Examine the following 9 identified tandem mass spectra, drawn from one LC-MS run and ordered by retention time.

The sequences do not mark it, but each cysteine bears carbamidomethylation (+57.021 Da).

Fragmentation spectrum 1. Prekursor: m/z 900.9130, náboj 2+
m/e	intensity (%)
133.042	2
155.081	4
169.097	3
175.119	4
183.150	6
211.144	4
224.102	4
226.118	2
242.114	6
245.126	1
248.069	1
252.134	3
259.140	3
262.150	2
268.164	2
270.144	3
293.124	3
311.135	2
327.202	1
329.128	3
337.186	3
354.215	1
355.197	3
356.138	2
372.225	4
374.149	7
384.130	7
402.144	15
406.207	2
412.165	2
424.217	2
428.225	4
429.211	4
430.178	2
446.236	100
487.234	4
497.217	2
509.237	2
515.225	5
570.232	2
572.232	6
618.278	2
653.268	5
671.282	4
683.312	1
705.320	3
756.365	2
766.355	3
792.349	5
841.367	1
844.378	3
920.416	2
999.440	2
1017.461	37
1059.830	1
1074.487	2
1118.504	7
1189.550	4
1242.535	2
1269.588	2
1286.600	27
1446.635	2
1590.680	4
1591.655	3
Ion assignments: 446.24 y4; 1017.46 y10; 1286.60 y13; 402.14 PGSC internal; 1118.50 y11; 572.23 PQSSGD internal; 242.11 PGS internal; 183.15 a2; 792.35 y8; 515.23 b5; 428.23 y4-H2O; 1189.55 y12; 224.10 PGS-H2O internal; 175.12 y1; 429.21 y4-NH3; 155.08 PG internal; 487.23 a5; 211.14 b2; 1590.68 y16; 169.10 PA internal; 844.38 y17++; 329.13 CPA internal; 270.14 PAT internal; 355.20 b4; 705.32 y7; 766.36 b8-H2O; 337.19 b4-H2O; 252.13 PAT-H2O internal; 226.12 PQ internal; 920.42 y9; 430.18 CPAT internal; 999.44 y10-H2O; 509.24 y10++; 1269.59 y13-NH3; 262.15 y2; 268.16 b3; 497.22 b5-H2O; 1446.64 y14; 570.23 PGSCPA internal; 618.28 y6; 133.04 Imm-C(cam); 683.31 b7; 245.13 y2-NH3; 327.20 a4; 248.07 SC internal
ID: LPGSCPATPQSSGDPSSR [99%]
Mods: only the fixed ones; Calculated monoisotopic mass: 1799.8108 Da; Precursor mass error: +0.3 ppm; Cleavages seen: 15 of 17; Neutral mass: 1799.811 Da

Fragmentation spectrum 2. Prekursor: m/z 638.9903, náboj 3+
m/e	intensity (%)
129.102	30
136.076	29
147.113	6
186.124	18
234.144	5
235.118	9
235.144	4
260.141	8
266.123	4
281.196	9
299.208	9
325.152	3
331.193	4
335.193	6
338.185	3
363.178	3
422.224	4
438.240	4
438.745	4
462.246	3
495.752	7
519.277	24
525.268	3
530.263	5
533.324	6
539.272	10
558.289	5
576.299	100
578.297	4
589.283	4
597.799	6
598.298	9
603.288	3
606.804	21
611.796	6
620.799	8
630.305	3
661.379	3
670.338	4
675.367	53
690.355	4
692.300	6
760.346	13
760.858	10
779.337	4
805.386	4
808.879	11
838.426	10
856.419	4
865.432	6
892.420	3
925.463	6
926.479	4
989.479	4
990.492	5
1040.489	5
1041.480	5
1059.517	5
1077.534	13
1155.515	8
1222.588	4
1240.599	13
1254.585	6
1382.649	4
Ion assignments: 576.30 y6; 675.37 y7; 129.10 y1-H2O; 136.08 Imm-Y; 519.28 y5; 186.12 b2; 1077.53 b10; 1240.60 b11; 760.35 y14++; 808.88 y15++; 539.27 b10++; 838.43 y8; 299.21 b3; 281.20 b3-H2O; 235.12 PH internal; 1155.52 y11; 620.80 b11++; 260.14 y5++; 495.75 b9++; 925.46 y9; 533.32 b5; 692.30 PHQVDD internal; 865.43 y16++; 335.19 y3; 147.11 y1; 1254.59 y12; 611.80 b11-H2O++; 234.14 y2; 1059.52 b10-H2O; 990.49 b9; 1040.49 y10; 530.26 b10-H2O++; 558.29 y6-H2O; 331.19 b6++; 1222.59 b11-H2O; 1382.65 y13; 856.42 y16-H2O++; 422.22 y4; 266.12 HQ internal; 438.75 b8++ M+1; 438.24 b8++; 670.34 b12++; 462.25 PHQV internal; 363.18 PHQ internal; 338.19 y7++; 661.38 b6
ID: GKLPHQVDDSYVGPSTSK [99%]
Mods: none; Calculated monoisotopic mass: 1913.9483 Da; Precursor mass error: +0.4 ppm; Cleavages seen: 16 of 17; Neutral mass: 1913.949 Da

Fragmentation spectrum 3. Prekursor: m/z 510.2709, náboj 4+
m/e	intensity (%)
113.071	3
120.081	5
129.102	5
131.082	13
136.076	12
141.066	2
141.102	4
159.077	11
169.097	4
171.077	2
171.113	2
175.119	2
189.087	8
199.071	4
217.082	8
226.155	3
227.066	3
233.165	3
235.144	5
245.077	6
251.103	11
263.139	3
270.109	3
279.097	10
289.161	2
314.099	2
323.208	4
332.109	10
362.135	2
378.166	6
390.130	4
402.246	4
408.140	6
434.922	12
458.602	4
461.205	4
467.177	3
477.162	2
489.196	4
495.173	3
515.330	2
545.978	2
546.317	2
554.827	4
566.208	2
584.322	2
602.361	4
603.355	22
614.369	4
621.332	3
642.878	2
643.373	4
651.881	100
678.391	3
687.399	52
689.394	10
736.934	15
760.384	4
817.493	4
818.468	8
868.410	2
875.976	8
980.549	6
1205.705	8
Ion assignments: 651.88 y11++; 687.40 y12++; 603.36 y10++; 736.93 y13++; 131.08 a2; 136.08 Imm-Y; 434.92 y11+++; 251.10 DY-CO internal; 159.08 b2; 332.11 SED internal; 689.39 y6; 279.10 DY internal; 217.08 SE internal; 818.47 y14++; 189.09 SE-CO internal; 875.98 y15++; 1205.71 y10; 408.14 EDY internal; 245.08 ED internal; 378.17 DYV internal; 980.55 y8; 235.14 YV-CO internal; 817.49 y7; 402.25 y3; 458.60 y12+++; 602.36 y5; 643.37 y11-NH3++; 141.10 AP-CO internal; 323.21 PPK internal; 199.07 SE-H2O internal; 390.13 EDY-H2O internal; 614.37 PPKYK internal; 169.10 AP internal; 554.83 y9++; 678.39 y12-H2O++; 226.16 PK internal; 263.14 YV internal; 495.17 SEDY internal; 270.11 b3-H2O; 227.07 ED-H2O internal; 141.07 b2-H2O; 515.33 y4; 642.88 y11-H2O++; 546.32 y9-NH3++; 584.32 y15+++; 175.12 y1; 566.21 b5; 545.98 y14+++; 171.11 VA internal; 289.16 y2; 314.10 SED-H2O internal
ID: ASEDYVAPPKYKSSLLNR [99%]
Mods: none; Calculated monoisotopic mass: 2037.0531 Da; Precursor mass error: +0.7 ppm; Cleavages seen: 16 of 17; Neutral mass: 2037.054 Da

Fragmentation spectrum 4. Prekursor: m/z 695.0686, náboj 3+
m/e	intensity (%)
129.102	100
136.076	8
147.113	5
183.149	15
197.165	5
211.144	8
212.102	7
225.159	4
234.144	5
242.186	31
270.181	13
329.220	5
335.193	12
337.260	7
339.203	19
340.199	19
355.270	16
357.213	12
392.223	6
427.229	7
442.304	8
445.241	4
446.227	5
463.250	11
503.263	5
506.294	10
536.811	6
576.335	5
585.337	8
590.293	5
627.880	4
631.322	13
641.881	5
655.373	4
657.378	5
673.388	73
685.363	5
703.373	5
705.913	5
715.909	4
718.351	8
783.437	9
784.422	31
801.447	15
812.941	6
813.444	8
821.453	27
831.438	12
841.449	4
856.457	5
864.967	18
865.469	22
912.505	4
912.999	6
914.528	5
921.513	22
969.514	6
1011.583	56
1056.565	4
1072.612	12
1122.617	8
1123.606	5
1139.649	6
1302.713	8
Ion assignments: 129.10 y1-H2O; 673.39 y6; 1011.58 y9; 784.42 y7-NH3; 242.19 b2; 821.45 y14++; 921.51 y16++; 865.47 y15++ M+1; 339.20 QPI internal; 340.20 PNK internal; 864.97 y15++; 355.27 b3; 801.45 y7; 183.15 PI-CO internal; 631.32 PNKYQ internal; 270.18 b5++; 1072.61 b9; 335.19 y3; 463.25 y4; 506.29 y9++; 783.44 y7-H2O; 211.14 PI internal; 1302.71 y11; 813.44 y14-NH3++ M+1; 1122.62 y10-NH3; 136.08 Imm-Y; 442.30 b4; 585.34 b10++; 427.23 SPNK internal; 212.10 PN internal; 337.26 b3-H2O; 812.94 y14-NH3++; 1139.65 y10; 913.00 y16-NH3++; 392.22 y7-H2O++; 536.81 b9++; 856.46 y15-NH3++; 914.53 y8; 446.23 y4-NH3; 503.26 PNKY internal; 641.88 b11++; 657.38 y17+++; 147.11 y1; 576.34 y5; 234.14 y2; 329.22 KLS internal; 705.91 b12++; 912.51 y16-H2O++; 655.37 y6-H2O; 225.16 b2-NH3; 445.24 y4-H2O; 715.91 y12++
ID: LKLSPNKYQPIQPIQTSK [99%]
Mods: none; Calculated monoisotopic mass: 2082.1837 Da; Precursor mass error: +0.1 ppm; Cleavages seen: 17 of 17; Neutral mass: 2082.184 Da

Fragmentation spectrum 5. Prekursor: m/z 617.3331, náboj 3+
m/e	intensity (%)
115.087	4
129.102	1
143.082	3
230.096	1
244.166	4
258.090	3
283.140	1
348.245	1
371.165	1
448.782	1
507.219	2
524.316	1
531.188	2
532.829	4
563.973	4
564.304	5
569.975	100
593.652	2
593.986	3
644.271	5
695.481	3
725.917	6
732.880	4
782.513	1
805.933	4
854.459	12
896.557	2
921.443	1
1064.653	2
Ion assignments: 569.98 y16+++; 854.46 y16++; 725.92 y14++; 644.27 PCGSEL internal; 244.17 y2; 805.93 y15++; 532.83 y10++; 115.09 a2; 143.08 b2; 593.99 y17+++ M+1; 695.48 y6; 1064.65 y10; 593.65 y17+++; 531.19 PCGSE internal; 896.56 y8; 348.25 y6++; 283.14 PAN internal; 782.51 y7; 524.32 y10-NH3++; 129.10 y1-H2O; 448.78 y8++
ID: AAPCGSELPANSPLKIPK [90%]
Mods: only the fixed ones; Calculated monoisotopic mass: 1848.9768 Da; Precursor mass error: +0.4 ppm; Cleavages seen: 9 of 17; Neutral mass: 1848.977 Da

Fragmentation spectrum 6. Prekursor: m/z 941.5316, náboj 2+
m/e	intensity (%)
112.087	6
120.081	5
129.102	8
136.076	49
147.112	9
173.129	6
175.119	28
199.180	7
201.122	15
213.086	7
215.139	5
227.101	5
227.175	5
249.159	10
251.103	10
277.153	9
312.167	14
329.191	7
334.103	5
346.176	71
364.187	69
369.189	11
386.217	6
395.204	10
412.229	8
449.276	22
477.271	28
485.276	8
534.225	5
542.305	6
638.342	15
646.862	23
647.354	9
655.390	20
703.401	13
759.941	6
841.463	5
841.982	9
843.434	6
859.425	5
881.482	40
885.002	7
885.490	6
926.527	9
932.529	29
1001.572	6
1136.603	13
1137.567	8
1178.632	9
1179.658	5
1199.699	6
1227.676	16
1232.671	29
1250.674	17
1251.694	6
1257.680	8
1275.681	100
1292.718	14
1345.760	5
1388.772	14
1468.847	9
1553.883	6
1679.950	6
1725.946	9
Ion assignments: 1275.68 y13-NH3; 346.18 b3-H2O; 364.19 b3; 136.08 Imm-Y; 881.48 y9; 932.53 precursor-H2O++; 175.12 y1; 477.27 b4; 646.86 y13++; 449.28 a4; 655.39 y7; 1227.68 b11; 638.34 y13-NH3++; 201.12 b2; 1292.72 y13; 1388.77 y14-NH3; 312.17 y3-NH3; 703.40 y14++; 369.19 y4-NH3; 251.10 SY internal; 249.16 YL-CO internal; 277.15 YL internal; 1178.63 y12-NH3; 485.28 y5; 412.23 PSAR internal; 199.18 LL-CO internal; 885.00 y17++; 329.19 y3; 542.31 y6; 1001.57 b9; 1553.88 b15; 759.94 y15++; 112.09 Imm-R-NH3; 386.22 y4; 173.13 a2; 227.10 PE internal; 227.18 LL internal; 841.46 y16++
ID: LSYLLPSARPELGVGPGR [99%]
Mods: none; Calculated monoisotopic mass: 1881.0472 Da; Precursor mass error: +0.8 ppm; Cleavages seen: 12 of 17; Neutral mass: 1881.049 Da

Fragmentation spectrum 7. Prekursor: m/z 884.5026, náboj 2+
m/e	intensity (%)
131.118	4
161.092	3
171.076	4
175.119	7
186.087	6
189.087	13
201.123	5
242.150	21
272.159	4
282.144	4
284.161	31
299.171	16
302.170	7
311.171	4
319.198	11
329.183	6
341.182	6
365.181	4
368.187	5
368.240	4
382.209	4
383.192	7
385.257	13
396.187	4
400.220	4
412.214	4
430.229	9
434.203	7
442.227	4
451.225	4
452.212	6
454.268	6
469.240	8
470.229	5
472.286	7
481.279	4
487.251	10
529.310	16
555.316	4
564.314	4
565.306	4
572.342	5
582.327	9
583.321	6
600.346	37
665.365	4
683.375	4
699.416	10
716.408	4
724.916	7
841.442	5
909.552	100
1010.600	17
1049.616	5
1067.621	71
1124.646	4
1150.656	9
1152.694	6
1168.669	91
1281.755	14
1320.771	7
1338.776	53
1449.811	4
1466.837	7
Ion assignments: 909.55 y9; 1067.62 y11; 1338.78 y14; 284.16 b3-H2O; 242.15 LQ internal; 1010.60 y10; 529.31 y5; 299.17 LQG internal; 1281.76 y13; 385.26 y3; 189.09 b2; 699.42 y7; 487.25 b5; 430.23 b4; 1150.66 b12-H2O; 582.33 b6-H2O; 469.24 b5-H2O; 302.17 b3; 1320.77 y14-H2O; 724.92 y15-H2O++; 472.29 y4; 175.12 y1; 1466.84 y15; 186.09 QG internal; 583.32 y6-NH3; 329.18 SLQ internal; 201.12 SL internal; 1049.62 y11-H2O; 470.23 b5-NH3; 841.44 b9-H2O; 272.16 GLT internal; 683.38 b7-H2O; 1449.81 y15-NH3; 400.22 QGLT internal; 311.17 SLQ-H2O internal; 171.08 b2-H2O; 161.09 a2
ID: TSLQGLTGTPLVAGSPIR [99%]
Mods: none; Calculated monoisotopic mass: 1766.9890 Da; Precursor mass error: +0.9 ppm; Cleavages seen: 12 of 17; Neutral mass: 1766.991 Da

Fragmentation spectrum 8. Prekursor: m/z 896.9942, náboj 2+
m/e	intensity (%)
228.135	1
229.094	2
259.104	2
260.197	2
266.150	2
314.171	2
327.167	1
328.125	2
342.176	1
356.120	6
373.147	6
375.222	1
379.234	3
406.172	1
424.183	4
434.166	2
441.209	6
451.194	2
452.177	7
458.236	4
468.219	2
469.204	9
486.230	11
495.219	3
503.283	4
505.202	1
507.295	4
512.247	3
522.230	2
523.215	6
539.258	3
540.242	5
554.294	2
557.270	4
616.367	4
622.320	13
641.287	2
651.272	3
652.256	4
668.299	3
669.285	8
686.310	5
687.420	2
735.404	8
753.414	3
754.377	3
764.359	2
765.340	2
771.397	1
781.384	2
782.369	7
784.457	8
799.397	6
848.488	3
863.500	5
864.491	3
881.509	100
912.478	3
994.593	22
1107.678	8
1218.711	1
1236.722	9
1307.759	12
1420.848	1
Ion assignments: 881.51 y8; 994.59 y9; 622.32 PPALQD internal; 1307.76 y12; 486.23 b5; 1236.72 y11; 469.20 b5-NH3; 669.29 b7-NH3; 784.46 y7; 1107.68 y10; 782.37 b8-NH3; 373.15 b4; 799.40 b8; 356.12 b4-NH3; 686.31 b7; 540.24 b6-NH3; 863.50 y8-H2O; 616.37 y5; 503.28 y4; 507.30 PPALQ internal; 458.24 a5; 557.27 b6; 668.30 b7-H2O; 379.23 LPPA internal; 539.26 b6-H2O; 912.48 b9; 864.49 y8-NH3; 468.22 b5-H2O; 781.38 b8-H2O; 260.20 y2; 314.17 LAE internal; 259.10 b3; 229.09 NN internal; 266.15 PPA internal; 375.22 y3; 228.14 NL internal; 1218.71 y11-H2O; 342.18 NNL internal; 771.40 a8; 1420.85 y13
ID: SGNNLAEILPPALQDIK [99%]
Mods: none; Calculated monoisotopic mass: 1791.9731 Da; Precursor mass error: +0.4 ppm; Cleavages seen: 12 of 16; Neutral mass: 1791.974 Da

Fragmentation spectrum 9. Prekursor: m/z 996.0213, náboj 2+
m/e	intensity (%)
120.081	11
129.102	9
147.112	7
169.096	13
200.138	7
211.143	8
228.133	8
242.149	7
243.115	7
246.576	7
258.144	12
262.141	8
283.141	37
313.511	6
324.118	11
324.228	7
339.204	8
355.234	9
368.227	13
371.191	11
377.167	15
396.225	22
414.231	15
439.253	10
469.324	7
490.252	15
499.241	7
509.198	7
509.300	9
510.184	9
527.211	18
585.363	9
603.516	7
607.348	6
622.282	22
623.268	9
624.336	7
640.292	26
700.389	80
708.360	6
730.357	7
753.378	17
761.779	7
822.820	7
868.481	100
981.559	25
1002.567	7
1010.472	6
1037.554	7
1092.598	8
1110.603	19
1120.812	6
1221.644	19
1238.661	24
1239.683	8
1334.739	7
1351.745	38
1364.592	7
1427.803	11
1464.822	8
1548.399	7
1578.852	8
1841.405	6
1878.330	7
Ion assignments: 868.48 y8; 700.39 y6; 1351.75 y12; 283.14 PAN internal; 640.29 b6; 981.56 y9; 1238.66 y11; 396.23 PANI internal; 622.28 b6-H2O; 1110.60 y10; 1221.64 y11-NH3; 527.21 b5; 753.38 b7; 490.25 y4; 377.17 y3; 169.10 PA internal; 371.19 LQE internal; 324.12 b3-H2O; 439.25 PLLD internal; 129.10 y1-H2O; 623.27 b6-NH3; 355.23 ILQ internal; 510.18 b5-NH3; 211.14 LP internal; 262.14 y2; 228.13 NI internal; 1092.60 y10-H2O; 1464.82 y13; 1578.85 y14; 324.23 PLL internal; 147.11 y1; 200.14 NI-CO internal; 242.15 LQ internal; 1334.74 y12-NH3; 509.20 b5-H2O; 607.35 PAPLLD internal; 1010.47 b9
ID: EDPANILQELPAPLLDDK [99%]
Mods: none; Calculated monoisotopic mass: 1990.0259 Da; Precursor mass error: +1.1 ppm; Cleavages seen: 12 of 17; Neutral mass: 1990.028 Da

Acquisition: Recorded for this sample: run type: standard. Tandem mass spectra were obtained by HCD. These are synthetic peptides, not a digest.